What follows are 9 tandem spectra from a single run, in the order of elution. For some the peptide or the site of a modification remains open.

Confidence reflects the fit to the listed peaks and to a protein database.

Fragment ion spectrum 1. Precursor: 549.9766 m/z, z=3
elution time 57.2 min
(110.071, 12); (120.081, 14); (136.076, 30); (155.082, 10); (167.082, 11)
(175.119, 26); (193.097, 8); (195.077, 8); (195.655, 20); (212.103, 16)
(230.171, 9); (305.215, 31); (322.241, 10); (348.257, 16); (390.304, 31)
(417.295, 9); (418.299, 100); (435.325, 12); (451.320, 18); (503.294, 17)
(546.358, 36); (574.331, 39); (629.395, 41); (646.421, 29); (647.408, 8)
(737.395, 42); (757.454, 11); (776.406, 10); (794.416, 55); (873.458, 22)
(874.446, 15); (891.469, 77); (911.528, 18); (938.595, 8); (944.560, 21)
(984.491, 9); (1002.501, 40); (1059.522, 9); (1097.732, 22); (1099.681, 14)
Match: [TMTpro]-IQT[Dehydrated]QPGYANTLR, favoured, 75%; else something else, outside chance, 25%
Assigned peaks: 136.076 -> Y immonium, 155.082 -> internal PG, 175.119 -> y1+, 212.103 -> internal QT[Dehydrated], 305.215 -> whole tag, 390.304 -> a1+, 418.299 -> b1+, 503.294 -> y4+, 546.358 -> b2+, 574.331 -> y5+, 629.395 -> b3+, 737.395 -> y6+, 757.454 -> b4+, 776.406 -> y7-H2O+, 794.416 -> y7+, 873.458 -> y8-H2O+, 874.446 -> y8-NH3+, 891.469 -> y8+, 911.528 -> b6+, 1002.501 -> y9-NH3+

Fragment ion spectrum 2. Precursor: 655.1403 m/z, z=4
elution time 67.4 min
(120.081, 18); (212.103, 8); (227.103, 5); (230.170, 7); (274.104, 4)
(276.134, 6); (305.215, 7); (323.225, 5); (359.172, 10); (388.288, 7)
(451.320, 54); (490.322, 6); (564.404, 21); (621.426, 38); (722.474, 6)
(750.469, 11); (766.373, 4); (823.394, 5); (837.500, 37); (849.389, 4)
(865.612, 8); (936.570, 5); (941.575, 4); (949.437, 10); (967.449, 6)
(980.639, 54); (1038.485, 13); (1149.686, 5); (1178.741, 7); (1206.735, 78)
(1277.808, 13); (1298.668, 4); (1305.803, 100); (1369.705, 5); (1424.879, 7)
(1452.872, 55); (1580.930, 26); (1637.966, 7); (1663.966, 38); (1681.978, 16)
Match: K[TMTpro]K[TMTpro]DPEVFQTVSEGLK[TMTpro], secure, 99%
Mods: a TMTpro tag on K1, a TMTpro tag on K2 and a TMTpro tag on K15; Elemental formula: C100[13C]21H200N22[15N]6O34; Intensity explained: 84%; Source protein: EH domain-containing protein 3 (Ehd3, Q8R491)
Assigned peaks: 120.081 -> F immonium, 227.103 -> internal PE, 274.104 -> internal SEG, 276.134 -> internal FQ, 305.215 -> whole tag, 451.320 -> y1+, 564.404 -> y2+, 621.426 -> y3+, 750.469 -> y4+, 837.500 -> y5+, 865.612 -> b2+, 936.570 -> y6+, 980.639 -> b3+, 1178.741 -> a5+, 1206.735 -> b5+, 1277.808 -> a6+, 1305.803 -> b6+, 1424.879 -> a7+, 1452.872 -> b7+, 1580.930 -> b8+, 1663.966 -> b9-H2O+, 1681.978 -> b9+

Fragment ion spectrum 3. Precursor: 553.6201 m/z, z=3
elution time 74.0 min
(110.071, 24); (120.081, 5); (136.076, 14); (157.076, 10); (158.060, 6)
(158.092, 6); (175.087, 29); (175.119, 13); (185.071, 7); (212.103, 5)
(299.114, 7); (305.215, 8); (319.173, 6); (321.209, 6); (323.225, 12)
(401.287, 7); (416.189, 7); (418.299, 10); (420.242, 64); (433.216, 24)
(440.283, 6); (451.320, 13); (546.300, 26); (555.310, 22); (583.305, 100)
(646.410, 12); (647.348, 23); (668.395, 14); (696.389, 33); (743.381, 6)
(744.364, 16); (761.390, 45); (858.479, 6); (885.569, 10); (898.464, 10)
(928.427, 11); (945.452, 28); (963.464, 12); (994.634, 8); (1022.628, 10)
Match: [TMTpro]-DYIW[Oxidation]NTLNSGR, probable, 90%
Mods: a TMTpro tag on the N-terminus and oxidation on W4; Elemental formula: C67[13C]7H112N18[15N]2O23; Intensity explained: 70%
Assigned peaks: 136.076 -> Y immonium, 158.092 -> y1-NH3+, 175.119 -> y1+, 305.215 -> whole tag, 319.173 -> y3+, 416.189 -> y4-NH3+, 420.242 -> b1+, 433.216 -> y4+, 546.300 -> y5+, 555.310 -> a2+, 583.305 -> b2+, 647.348 -> y6+, 668.395 -> a3+, 696.389 -> b3+, 743.381 -> y7-H2O+, 744.364 -> y7-NH3+, 761.390 -> y7+, 898.464 -> b4+, 945.452 -> y8-H2O+, 963.464 -> y8+

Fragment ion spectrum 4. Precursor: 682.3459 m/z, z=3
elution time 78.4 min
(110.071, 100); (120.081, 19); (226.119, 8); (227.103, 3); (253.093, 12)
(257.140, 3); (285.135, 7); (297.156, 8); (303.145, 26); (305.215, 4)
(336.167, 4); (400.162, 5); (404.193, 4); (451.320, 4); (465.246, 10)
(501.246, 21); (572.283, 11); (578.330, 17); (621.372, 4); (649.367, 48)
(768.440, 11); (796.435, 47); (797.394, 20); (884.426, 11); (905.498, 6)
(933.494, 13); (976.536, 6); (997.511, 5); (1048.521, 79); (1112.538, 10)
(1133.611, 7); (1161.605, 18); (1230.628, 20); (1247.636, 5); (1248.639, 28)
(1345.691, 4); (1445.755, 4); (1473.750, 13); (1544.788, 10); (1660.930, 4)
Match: [TMTpro]-C[Carbamidomethyl]LAFHDISPQAPTHF, secure, 99%
Mods: a TMTpro tag on the N-terminus and carbamidomethylation on C1; Elemental formula: C87[13C]7H138N22[15N]2O25S; Intensity explained: 96%
Assigned peaks: 110.071 -> H immonium, 120.081 -> F immonium, 226.119 -> internal PQ, 253.093 -> internal HD, 285.135 -> y2-H2O+, 297.156 -> internal PQA, 303.145 -> y2+, 305.215 -> whole tag, 336.167 -> internal PTH, 400.162 -> internal FHD, 404.193 -> y3+, 465.246 -> b1+, 501.246 -> y4+, 572.283 -> y5+, 578.330 -> b2+, 621.372 -> a3+, 649.367 -> b3+, 768.440 -> a4+, 796.435 -> b4+, 797.394 -> y7+, 884.426 -> y8+, 905.498 -> a5+, 933.494 -> b5+, 997.511 -> y9+, 1048.521 -> b6+, 1112.538 -> y10+, 1133.611 -> a7+, 1161.605 -> b7+, 1230.628 -> b8-H2O+, 1248.639 -> b8+, 1345.691 -> b9+, 1445.755 -> a10+, 1473.750 -> b10+, 1544.788 -> b11+

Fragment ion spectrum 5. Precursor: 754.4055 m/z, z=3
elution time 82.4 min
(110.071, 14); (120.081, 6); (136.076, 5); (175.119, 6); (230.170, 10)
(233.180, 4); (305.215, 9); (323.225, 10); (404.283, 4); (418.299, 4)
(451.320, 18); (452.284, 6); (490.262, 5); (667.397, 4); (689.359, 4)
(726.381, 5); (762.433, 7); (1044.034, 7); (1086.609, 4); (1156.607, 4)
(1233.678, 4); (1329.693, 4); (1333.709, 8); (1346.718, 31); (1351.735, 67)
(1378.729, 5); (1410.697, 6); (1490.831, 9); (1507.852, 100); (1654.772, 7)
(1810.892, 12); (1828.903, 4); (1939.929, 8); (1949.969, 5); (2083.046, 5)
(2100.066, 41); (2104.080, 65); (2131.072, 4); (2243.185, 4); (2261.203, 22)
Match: no peptide assigned

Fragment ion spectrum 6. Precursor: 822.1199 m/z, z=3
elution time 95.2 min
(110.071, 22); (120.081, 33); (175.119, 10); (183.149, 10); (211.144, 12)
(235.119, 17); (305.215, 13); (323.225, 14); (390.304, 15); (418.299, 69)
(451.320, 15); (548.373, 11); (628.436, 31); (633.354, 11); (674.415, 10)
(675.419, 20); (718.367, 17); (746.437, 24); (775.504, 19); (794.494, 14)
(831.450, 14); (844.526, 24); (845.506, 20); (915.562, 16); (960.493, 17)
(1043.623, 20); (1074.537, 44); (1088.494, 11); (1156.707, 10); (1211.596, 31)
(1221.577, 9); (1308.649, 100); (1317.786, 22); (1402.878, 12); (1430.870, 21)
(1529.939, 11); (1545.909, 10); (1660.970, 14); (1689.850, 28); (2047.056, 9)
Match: [TMTpro]-IPIFS[Dehydrated]AAGLPHNEIAAQIC[Carbamidomethyl]R, probable, 90%
Mods: a TMTpro tag on the N-terminus, dehydration on S5 and carbamidomethylation on C19; Elemental formula: C105[13C]7H179N29[15N]2O29S; Intensity explained: 70%
Assigned peaks: 110.071 -> H immonium, 120.081 -> F immonium, 175.119 -> y1+, 183.149 -> internal PI-CO, 211.144 -> internal PI, 235.119 -> internal PH, 305.215 -> whole tag, 390.304 -> a1+, 418.299 -> b1+, 628.436 -> b3+, 718.367 -> y6+, 775.504 -> b4+, 831.450 -> y7+, 844.526 -> b5+, 915.562 -> b6+, 960.493 -> y8+, 1043.623 -> b8+, 1074.537 -> y9+, 1156.707 -> b9+, 1211.596 -> y10+, 1308.649 -> y11+, 1689.850 -> y16+, 2047.056 -> y19+

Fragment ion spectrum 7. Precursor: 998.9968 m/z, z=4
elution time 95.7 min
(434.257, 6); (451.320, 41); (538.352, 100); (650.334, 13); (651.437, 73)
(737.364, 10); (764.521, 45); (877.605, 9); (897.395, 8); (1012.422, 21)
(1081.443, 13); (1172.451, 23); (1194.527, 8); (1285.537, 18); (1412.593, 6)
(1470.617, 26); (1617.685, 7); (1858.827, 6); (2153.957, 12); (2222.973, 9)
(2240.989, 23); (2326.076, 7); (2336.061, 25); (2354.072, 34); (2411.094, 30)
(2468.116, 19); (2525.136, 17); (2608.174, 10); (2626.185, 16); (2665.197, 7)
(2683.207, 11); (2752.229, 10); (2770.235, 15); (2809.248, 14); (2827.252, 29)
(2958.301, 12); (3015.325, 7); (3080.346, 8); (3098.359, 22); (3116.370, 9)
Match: [TMTpro]-ESESC[Carbamidomethyl]DC[Carbamidomethyl]LQGFQLTH[Carbamidomethyl]SLGGGTGSGMGTLLISK[TMTpro], favoured, 70%; else something else, outside chance, 30%
Assigned peaks: 434.257 -> b1+, 451.320 -> y1+, 538.352 -> y2+, 650.334 -> b3+, 651.437 -> y3+, 737.364 -> b4+, 764.521 -> y4+, 877.605 -> y5+, 897.395 -> b5+, 1012.422 -> b6+, 1172.451 -> b7+, 1285.537 -> b8+, 1470.617 -> b10+, 1617.685 -> b11+, 1858.827 -> b13+, 2153.957 -> b15+, 2222.973 -> b16-H2O+, 2240.989 -> b16+, 2326.076 -> a17+, 2336.061 -> b17-H2O+, 2354.072 -> b17+, 2411.094 -> b18+, 2468.116 -> b19+, 2525.136 -> b20+, 2608.174 -> b21-H2O+, 2626.185 -> b21+, 2665.197 -> b22-H2O+, 2683.207 -> b22+, 2752.229 -> b23-H2O+, 2770.235 -> b23+, 2809.248 -> b24-H2O+, 2827.252 -> b24+, 2958.301 -> b25+, 3015.325 -> b26+, 3098.359 -> b27-H2O+, 3116.370 -> b27+

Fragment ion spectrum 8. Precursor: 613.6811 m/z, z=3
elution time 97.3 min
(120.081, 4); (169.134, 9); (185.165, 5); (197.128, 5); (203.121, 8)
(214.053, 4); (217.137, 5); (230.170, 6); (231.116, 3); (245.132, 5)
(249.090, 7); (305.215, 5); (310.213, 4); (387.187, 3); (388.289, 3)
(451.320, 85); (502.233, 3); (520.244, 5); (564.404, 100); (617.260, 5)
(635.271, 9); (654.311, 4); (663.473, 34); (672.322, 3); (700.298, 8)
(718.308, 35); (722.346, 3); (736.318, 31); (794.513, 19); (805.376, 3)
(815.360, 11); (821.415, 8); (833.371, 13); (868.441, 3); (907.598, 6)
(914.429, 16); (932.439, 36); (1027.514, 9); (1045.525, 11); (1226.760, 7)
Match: TM[Oxidation]TGLDTPVLMVIK[TMTpro], secure, 99%
Mods: oxidation on M2 and a TMTpro tag on K14; Elemental formula: C75[13C]7H144N16[15N]2O24S2; Intensity explained: 90%; Source protein: Oxidation resistance protein 1 (Oxr1, Q4V8B0)
Assigned peaks: 169.134 -> internal PV-CO, 197.128 -> internal PV, 203.121 -> internal MV-CO, 217.137 -> internal LM-CO, 231.116 -> internal MV, 245.132 -> internal LM, 249.090 -> b2+, 305.215 -> whole tag, 310.213 -> internal PVL, 387.187 -> internal TGLD, 451.320 -> y1+, 502.233 -> b5-H2O+, 520.244 -> b5+, 564.404 -> y2+, 617.260 -> b6-H2O+, 635.271 -> b6+, 663.473 -> y3+, 672.322 -> b7-CH4SO+, 718.308 -> b7-H2O+, 736.318 -> b7+, 794.513 -> y4+, 805.376 -> a8+, 815.360 -> b8-H2O+, 833.371 -> b8+, 868.441 -> b9-CH4SO+, 907.598 -> y5+, 914.429 -> b9-H2O+, 932.439 -> b9+, 1027.514 -> b10-H2O+, 1045.525 -> b10+

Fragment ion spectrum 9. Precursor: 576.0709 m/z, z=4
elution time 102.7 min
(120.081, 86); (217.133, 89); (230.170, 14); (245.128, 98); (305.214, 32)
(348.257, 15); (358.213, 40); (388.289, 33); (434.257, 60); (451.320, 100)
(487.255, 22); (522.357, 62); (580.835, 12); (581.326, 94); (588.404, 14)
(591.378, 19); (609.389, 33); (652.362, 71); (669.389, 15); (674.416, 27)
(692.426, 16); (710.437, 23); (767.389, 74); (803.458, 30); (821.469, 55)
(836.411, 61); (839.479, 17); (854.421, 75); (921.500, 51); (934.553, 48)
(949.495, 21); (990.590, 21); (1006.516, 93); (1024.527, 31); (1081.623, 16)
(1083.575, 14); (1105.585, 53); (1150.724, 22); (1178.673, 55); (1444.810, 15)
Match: [TMTpro]-EFADSLGVPFLET[Dehydrated]SAK[TMTpro], uncertain, 50%; else [TMTpro]-EFADSLGVPFLE[Dehydrated]TSAK[TMTpro], outside chance, 25%; else [TMTpro]-EFADSLGVPFLETS[Dehydrated]AK[TMTpro], outside chance, 10%
Assigned peaks under the best match: 120.081 -> F immonium, 217.133 -> internal PF-CO, 245.128 -> internal PF, 305.214 -> whole tag, 358.213 -> internal PFL, 434.257 -> b1+, 451.320 -> y1+, 487.255 -> internal PFLE, 522.357 -> y2+, 580.835 -> y8-H2O++, 581.326 -> b2+, 591.378 -> y3-H2O+, 609.389 -> y3+, 652.362 -> b3+, 674.416 -> y4-H2O+, 692.426 -> y4+, 767.389 -> b4+, 803.458 -> y5-H2O+, 821.469 -> y5+, 836.411 -> b5-H2O+, 854.421 -> b5+, 934.553 -> y6+, 949.495 -> b6-H2O+, 1006.516 -> b7-H2O+, 1024.527 -> b7+, 1081.623 -> y7+, 1105.585 -> b8-H2O+, 1178.673 -> y8+

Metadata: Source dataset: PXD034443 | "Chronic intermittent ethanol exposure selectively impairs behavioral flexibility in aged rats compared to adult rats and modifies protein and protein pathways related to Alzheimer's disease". In terms of species, the sample is from Rattus norvegicus. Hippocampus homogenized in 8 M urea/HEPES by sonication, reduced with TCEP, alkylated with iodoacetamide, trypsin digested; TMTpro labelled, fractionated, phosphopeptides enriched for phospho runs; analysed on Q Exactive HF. Sample conditions: material: hippocampus; time: young adult (8 weeks old at start); tmt mix: ethanol gavage and water gavage rats; fraction: 4. The digestion used trypsin. Spectra were acquired on Q Exactive HF.